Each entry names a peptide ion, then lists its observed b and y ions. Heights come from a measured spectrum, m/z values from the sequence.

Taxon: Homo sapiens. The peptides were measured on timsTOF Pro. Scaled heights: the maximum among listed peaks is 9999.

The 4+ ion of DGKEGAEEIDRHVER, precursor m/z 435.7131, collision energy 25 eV
mz=270.648, abundance=8222, id=y4^2+
mz=406.212, abundance=9999, id=y6^2+
mz=462.754, abundance=7997, id=y7^2+
mz=487.215, abundance=5405, id=b5
mz=527.275, abundance=7704, id=y8^2+
mz=540.289, abundance=6816, id=y4
mz=558.252, abundance=4519, id=b6
mz=591.797, abundance=2741, id=y9^2+
mz=655.826, abundance=6293, id=y11^2+
mz=687.294, abundance=2221, id=b7
mz=718.842, abundance=8666, id=b13^2+
mz=816.337, abundance=7406, id=b8
mz=1044.448, abundance=2815, id=b10

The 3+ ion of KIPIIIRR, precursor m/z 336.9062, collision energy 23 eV
mz=279.198, abundance=4677, id=y4^2+
mz=335.740, abundance=8066, id=y5^2+
mz=384.266, abundance=9999, id=y6^2+
mz=440.808, abundance=9408, id=y7^2+
mz=444.304, abundance=3171, id=y3
mz=557.388, abundance=5805, id=y4
mz=565.407, abundance=4409, id=b5
mz=670.472, abundance=2473, id=y5

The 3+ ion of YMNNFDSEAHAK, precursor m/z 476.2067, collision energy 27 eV
mz=295.111, abundance=9154, id=b2
mz=355.209, abundance=9999, id=y3
mz=555.289, abundance=9037, id=y5
mz=642.321, abundance=2409, id=y6
mz=904.416, abundance=4338, id=y8

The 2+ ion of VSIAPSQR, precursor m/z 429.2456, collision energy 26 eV
mz=390.210, abundance=6801, id=y3
mz=487.262, abundance=7597, id=y4
mz=558.299, abundance=8100, id=y5
mz=671.383, abundance=9999, id=y6
mz=758.416, abundance=9198, id=y7

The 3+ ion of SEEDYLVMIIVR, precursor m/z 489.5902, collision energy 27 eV
mz=387.271, abundance=1369, id=y3
mz=500.355, abundance=9999, id=y4
mz=624.215, abundance=3835, id=b5
mz=631.396, abundance=6713, id=y5
mz=730.464, abundance=6987, id=y6
mz=737.299, abundance=1233, id=b6
mz=843.548, abundance=4384, id=y7

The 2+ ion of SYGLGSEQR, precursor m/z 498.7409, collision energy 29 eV
mz=251.103, abundance=1848, id=b2
mz=303.178, abundance=1371, id=y2
mz=308.124, abundance=2590, id=b3
mz=421.208, abundance=1714, id=b4
mz=519.252, abundance=2610, id=y4
mz=565.262, abundance=895, id=b6
mz=576.274, abundance=4304, id=y5
mz=689.358, abundance=1124, id=y6
mz=746.379, abundance=9999, id=y7

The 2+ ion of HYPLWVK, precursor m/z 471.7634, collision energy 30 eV
mz=246.181, abundance=8046, id=y2
mz=301.130, abundance=4023, id=b2
mz=432.261, abundance=9999, id=y3
mz=511.266, abundance=6952, id=b4
mz=545.345, abundance=4389, id=y4
mz=642.397, abundance=7319, id=y5
mz=697.346, abundance=3779, id=b5
mz=796.414, abundance=7802, id=b6
mz=805.461, abundance=5366, id=y6

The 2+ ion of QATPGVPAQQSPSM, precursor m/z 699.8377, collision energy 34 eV
mz=301.151, abundance=7558, id=b3
mz=334.143, abundance=5610, id=y3
mz=421.175, abundance=5302, id=y4
mz=455.225, abundance=2378, id=b5
mz=549.234, abundance=7377, id=y5
mz=554.293, abundance=9452, id=b6
mz=651.346, abundance=5546, id=b7
mz=677.292, abundance=2500, id=y6
mz=722.383, abundance=7865, id=b8
mz=748.329, abundance=2622, id=y7
mz=845.382, abundance=9999, id=y8
mz=850.442, abundance=5610, id=b9
mz=978.500, abundance=1341, id=b10
mz=1001.472, abundance=1525, id=y10
mz=1065.532, abundance=2256, id=b11
mz=1098.525, abundance=2744, id=y11

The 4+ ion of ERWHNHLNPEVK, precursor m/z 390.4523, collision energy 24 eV
mz=286.151, abundance=7128, id=b2
mz=362.170, abundance=9999, id=b5^2+
mz=472.230, abundance=7460, id=b3
mz=472.277, abundance=3115, id=y4
mz=586.320, abundance=5410, id=y5
mz=609.289, abundance=7704, id=b4
mz=723.332, abundance=4509, id=b5

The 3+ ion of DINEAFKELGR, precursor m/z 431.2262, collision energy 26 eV
mz=345.224, abundance=6386, id=y3
mz=375.219, abundance=9999, id=y6^2+
mz=474.267, abundance=5375, id=y4
mz=475.259, abundance=8402, id=y8^2+
mz=532.280, abundance=6972, id=y9^2+
mz=543.241, abundance=4453, id=b5
mz=602.362, abundance=4790, id=y5
mz=749.430, abundance=7900, id=y6
mz=820.468, abundance=9833, id=y7
mz=949.510, abundance=2605, id=y8

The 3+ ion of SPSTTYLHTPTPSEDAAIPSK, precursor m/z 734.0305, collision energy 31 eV
mz=272.124, abundance=4787, id=b3
mz=331.198, abundance=6972, id=y3
mz=444.282, abundance=3449, id=y4
mz=474.219, abundance=6127, id=b5
mz=494.740, abundance=5986, id=b9^2+
mz=507.759, abundance=7114, id=y10^2+
mz=515.319, abundance=4787, id=y5
mz=586.356, abundance=4577, id=y6
mz=593.791, abundance=4226, id=b11^2+
mz=606.809, abundance=4296, id=y12^2+
mz=637.283, abundance=6196, id=b6
mz=657.333, abundance=4648, id=y13^2+
mz=701.383, abundance=3803, id=y7
mz=725.862, abundance=8661, id=y14^2+
mz=750.354, abundance=3381, id=b14^2+
mz=750.367, abundance=3733, id=b7
mz=782.404, abundance=9999, id=y15^2+
mz=830.425, abundance=5000, id=y8
mz=878.905, abundance=6972, id=b17^2+
mz=887.426, abundance=3662, id=b8
mz=914.460, abundance=5986, id=y17^2+
mz=917.457, abundance=5561, id=y9
mz=935.447, abundance=7533, id=b18^2+
mz=964.984, abundance=7040, id=y18^2+
mz=988.473, abundance=3169, id=b9
mz=1008.500, abundance=3449, id=y19^2+
mz=1014.510, abundance=4436, id=y10
mz=1212.611, abundance=4787, id=y12